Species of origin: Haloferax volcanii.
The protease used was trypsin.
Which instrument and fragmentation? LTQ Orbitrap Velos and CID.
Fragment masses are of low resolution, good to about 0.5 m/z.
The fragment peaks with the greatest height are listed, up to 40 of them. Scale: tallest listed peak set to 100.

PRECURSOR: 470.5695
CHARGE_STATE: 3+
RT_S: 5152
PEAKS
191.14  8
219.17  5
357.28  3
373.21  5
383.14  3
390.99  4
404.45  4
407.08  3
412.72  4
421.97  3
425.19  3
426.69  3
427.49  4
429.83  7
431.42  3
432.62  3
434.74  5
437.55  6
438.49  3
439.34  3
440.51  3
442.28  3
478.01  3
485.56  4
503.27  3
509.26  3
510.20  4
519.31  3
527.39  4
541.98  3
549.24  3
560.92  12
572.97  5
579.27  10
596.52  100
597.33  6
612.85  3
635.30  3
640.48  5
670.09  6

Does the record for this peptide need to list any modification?
None to report.

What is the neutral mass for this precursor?
1408.687 Da [(m/z − 1.00728) × 3].

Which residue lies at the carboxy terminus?
R, arginine.

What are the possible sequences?
AFADFLGNHYVR
ID confidence: 99%

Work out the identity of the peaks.
mz,ion
191.14,a(2)
560.92,y(9)(2+)
596.52,y(10)(2+)

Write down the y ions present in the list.
y9 and y10.

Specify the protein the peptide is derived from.
RnhA operon protein (FQA18_14910, A0A6C0UQ43), residues 124 to 135 (other genes whose proteins hold it: 1).

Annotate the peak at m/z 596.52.
The annotation at m/z 596.52 is y(10)(2+), which stands for the last 10 residues (ADFLGNHYVR), charge 2+.